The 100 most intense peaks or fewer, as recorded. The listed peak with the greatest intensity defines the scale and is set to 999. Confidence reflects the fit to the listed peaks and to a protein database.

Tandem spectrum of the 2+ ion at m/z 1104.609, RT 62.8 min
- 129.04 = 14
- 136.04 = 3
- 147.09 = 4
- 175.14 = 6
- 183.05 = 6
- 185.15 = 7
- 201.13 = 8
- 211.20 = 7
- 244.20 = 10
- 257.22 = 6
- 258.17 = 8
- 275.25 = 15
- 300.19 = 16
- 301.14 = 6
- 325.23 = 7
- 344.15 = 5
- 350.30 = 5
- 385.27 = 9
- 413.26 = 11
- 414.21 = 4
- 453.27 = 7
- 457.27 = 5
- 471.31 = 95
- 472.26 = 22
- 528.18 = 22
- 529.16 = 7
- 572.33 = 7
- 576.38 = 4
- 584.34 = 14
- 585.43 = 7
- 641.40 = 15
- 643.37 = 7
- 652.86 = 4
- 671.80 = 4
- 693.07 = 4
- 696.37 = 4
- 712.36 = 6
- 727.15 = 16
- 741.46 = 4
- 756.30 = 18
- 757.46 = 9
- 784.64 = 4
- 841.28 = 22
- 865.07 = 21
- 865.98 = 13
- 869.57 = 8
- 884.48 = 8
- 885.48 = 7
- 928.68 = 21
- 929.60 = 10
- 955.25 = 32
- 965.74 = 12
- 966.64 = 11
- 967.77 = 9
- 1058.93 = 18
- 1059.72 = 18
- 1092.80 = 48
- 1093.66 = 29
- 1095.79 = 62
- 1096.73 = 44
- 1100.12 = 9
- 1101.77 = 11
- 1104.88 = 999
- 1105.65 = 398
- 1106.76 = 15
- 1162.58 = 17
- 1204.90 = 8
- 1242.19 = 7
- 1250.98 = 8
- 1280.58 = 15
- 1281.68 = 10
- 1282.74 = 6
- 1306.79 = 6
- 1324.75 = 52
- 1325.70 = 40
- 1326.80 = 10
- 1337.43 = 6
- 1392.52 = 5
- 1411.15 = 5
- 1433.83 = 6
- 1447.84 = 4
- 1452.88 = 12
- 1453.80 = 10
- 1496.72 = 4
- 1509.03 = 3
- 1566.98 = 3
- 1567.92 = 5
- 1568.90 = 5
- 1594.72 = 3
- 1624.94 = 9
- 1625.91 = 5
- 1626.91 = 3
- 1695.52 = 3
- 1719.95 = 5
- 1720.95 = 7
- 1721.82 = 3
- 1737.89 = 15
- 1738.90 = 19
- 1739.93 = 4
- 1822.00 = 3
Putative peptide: ALDIDLDKPLADSEKLPVQK 0.99
Chemical formula: C98H166N24O33; Bond coverage: 13 of 19; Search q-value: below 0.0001; Source protein: AP-3 complex subunit delta-1 (Ap3d1, O54774); Location: 797-816; Taxon: Mus musculus
Labelled peaks:
y1-18: 129.04
y1: 147.09
b2: 185.15
y2-18: 257.22
y2-17: 258.17
y2: 275.25
b3: 300.19
a4: 385.27
b4: 413.26
y4-18: 453.27
y4: 471.31
y4 13C: 472.26
b5: 528.18
b5 13C: 529.16
y5: 584.34
y5 13C: 585.43
b6: 641.40
y6: 712.36
y13^2: 727.15
b7: 756.30
b7 13C: 757.46
y14^2: 784.64
b16^2: 869.57
b8: 884.48
y8: 928.68
y8 13C: 929.60
y17^2: 955.25
precursor-18^2: 1095.79
b12: 1280.58
b12 13C: 1281.68
y12-18: 1306.79
y12: 1324.75
y12 13C: 1325.70
y13: 1452.88
y13 13C: 1453.80
b14: 1496.72
y14: 1567.92
y14 13C: 1568.90
b15: 1624.94
b15 13C: 1625.91
b16-18: 1719.95
b16-17: 1720.95
b16-17 13C: 1721.82
b16: 1737.89
b16 13C: 1738.90

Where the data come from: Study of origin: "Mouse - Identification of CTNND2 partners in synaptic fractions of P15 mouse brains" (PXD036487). Derived from Mus musculus. Experimental condition: strain: Swiss; material: brain synaptic membrane fraction; time: postnatal day 15. Proteolytic enzyme: trypsin. Spectra from Orbitrap Fusion, fragmentation method HCD. Low-resolution MS/MS; allow 0.5 m/z on fragment masses.